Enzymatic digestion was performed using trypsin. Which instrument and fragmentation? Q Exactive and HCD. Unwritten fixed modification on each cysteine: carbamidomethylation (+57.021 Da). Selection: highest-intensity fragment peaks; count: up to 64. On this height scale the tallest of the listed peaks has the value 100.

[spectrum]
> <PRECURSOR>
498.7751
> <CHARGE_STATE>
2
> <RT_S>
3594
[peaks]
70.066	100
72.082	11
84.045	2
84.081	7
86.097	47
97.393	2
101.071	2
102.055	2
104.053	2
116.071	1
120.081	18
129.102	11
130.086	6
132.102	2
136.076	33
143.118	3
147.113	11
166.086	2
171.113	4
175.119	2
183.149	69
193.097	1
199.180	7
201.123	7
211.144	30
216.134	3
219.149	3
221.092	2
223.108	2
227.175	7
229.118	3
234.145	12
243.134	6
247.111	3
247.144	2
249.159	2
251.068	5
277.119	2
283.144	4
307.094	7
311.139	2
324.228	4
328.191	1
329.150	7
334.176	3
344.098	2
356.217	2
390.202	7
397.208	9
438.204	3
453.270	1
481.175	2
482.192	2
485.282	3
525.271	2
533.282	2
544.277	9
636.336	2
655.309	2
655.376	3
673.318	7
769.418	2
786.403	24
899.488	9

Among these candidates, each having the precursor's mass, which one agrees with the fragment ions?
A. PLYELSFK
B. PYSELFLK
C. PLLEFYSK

Answer C: PLLEFYSK.

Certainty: 99%
Ion assignments:
- immonium P, 70.07
- immonium E-18, 84.05
- immonium K-17, 84.08
- immonium L/I, 86.10
- immonium E, 102.06
- immonium F, 120.08
- y1-18, 129.10
- y1-17, 130.09
- immonium Y, 136.08
- y1, 147.11
- a2, 183.15
- internal LL-28, 199.18
- b2, 211.14
- y2-18, 216.13
- internal LL, 227.18
- y2, 234.15
- internal LE, 243.13
- internal EF, 277.12
- internal FY-28, 283.14
- internal FY, 311.14
- b3, 324.23
- internal LLE, 356.22
- internal LEF, 390.20
- y3, 397.21
- b4, 453.27
- y4, 544.28
- y5-18, 655.31
- y5, 673.32
- y6, 786.40
- y7, 899.49